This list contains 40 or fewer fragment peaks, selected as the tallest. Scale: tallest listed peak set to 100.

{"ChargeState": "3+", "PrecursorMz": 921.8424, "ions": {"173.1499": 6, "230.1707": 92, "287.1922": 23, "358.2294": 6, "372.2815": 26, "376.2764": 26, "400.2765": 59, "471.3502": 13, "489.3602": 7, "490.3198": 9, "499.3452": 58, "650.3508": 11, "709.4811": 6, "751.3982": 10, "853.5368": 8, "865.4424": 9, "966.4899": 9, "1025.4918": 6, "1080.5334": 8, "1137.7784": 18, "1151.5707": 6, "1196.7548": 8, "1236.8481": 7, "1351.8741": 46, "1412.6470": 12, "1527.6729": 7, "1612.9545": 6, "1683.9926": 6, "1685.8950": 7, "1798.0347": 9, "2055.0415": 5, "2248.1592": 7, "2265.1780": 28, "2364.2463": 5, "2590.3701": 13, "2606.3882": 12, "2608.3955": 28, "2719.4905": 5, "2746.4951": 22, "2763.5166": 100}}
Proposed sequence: (+229.16)-GIVPLAK(+229.16)VDC(+57.02)TANTNTC(+57.02)NK(+229.16)
Match confidence: very strong
Competing matches: none close
Elemental formula: C109[13C]12H206N29[15N]3O36S2; Precursor mass error: +0.9 ppm; Matched intensity: 84%; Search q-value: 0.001; Source protein: Protein disulfide-isomerase A3 (PDIA3, P30101); Taxon: Homo sapiens
What each peak is: 230.17 [whole tag] | 287.19 [b1] | 372.28 [a2] | 376.28 [y1] | 400.28 [b2] | 471.35 [a3] | 490.32 [y2] | 499.35 [b3] | 650.35 [y3] | 709.48 [b5] | 751.40 [y4] | 853.54 [internal PLAK(+229.16)VD] | 865.44 [y5] | 966.49 [y6] | 1080.53 [y7] | 1137.78 [b7] | 1151.57 [y8] | 1236.85 [b8] | 1351.87 [b9] | 1412.65 [y10] | 1527.67 [y11] | 1612.95 [b11] | 1683.99 [b12] | 1798.03 [b13] | 2055.04 [y14] | 2248.16 [y16-NH3] | 2265.18 [y16] | 2364.25 [y17] | 2763.52 [p]

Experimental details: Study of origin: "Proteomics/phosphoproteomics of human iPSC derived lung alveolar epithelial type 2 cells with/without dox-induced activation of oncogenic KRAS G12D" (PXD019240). The sample comes from Homo sapiens. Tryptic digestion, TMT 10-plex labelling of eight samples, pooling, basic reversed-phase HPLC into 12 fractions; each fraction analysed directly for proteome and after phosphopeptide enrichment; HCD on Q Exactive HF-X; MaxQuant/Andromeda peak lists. Experimental condition: strain: iPSC line with NKX2-1 GFP and SFTPC tdTomato reporters; material: iPSC-derived alveolar epithelial type 2 cells; genotype: doxycycline-inducible KRAS G12D in AAVS1; extract: whole proteome; tmt mix: doxycycline vs vehicle. Proteolytic enzyme: trypsin. The mass spectrometer used for acquisition was Q Exactive HF-X. Multiply charged fragments may be listed at their singly charged m/z, since the data were charge-deconvoluted.